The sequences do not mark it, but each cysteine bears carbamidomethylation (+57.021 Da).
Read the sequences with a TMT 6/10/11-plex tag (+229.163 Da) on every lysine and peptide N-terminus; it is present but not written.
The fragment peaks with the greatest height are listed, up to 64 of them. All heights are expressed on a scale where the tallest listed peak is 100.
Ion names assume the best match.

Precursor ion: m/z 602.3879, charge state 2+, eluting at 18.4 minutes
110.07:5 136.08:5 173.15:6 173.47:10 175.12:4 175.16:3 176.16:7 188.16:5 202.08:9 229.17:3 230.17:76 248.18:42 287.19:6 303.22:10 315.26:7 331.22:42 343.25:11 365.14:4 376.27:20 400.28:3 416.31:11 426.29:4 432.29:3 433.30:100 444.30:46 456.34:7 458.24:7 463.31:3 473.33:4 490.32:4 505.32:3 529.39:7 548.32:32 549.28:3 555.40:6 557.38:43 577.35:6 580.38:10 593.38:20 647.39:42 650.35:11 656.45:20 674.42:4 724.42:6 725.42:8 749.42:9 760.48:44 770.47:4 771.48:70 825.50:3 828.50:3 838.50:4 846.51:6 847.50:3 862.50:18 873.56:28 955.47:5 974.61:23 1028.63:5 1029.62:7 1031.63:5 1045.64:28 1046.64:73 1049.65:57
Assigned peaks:
230.17 → tag ion
303.22 → a1
331.22 → b1
376.27 → y1
416.31 → a2
426.29 → b2-H2O
433.30 → y2
444.30 → b2
548.32 → y3
593.38 → p-H2O²⁺
656.45 → b4
760.48 → y5
771.48 → b5
828.50 → b6
873.56 → y6
Peptide matches:
1) TIVLDGK (prob. 0.50)
2) something unlisted (prob. 0.50)
Precursor neutral mass: 1202.761 Da

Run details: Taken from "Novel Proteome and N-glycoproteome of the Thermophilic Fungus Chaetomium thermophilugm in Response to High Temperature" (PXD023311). The biological material was derived from Thermochaetoides thermophila. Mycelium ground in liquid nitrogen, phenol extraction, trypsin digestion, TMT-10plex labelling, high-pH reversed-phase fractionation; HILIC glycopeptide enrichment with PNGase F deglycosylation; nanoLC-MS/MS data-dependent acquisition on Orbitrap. Sample conditions: strain: CGMCC 3.17990; material: mycelium; medium: CCM medium; time: 3 days growth; temperature: 30, 50 and 55 °C mixed in one TMT set; fraction: 8. Proteins were proteolysed with trypsin. Instrument and fragmentation method: Q Exactive Plus, HCD.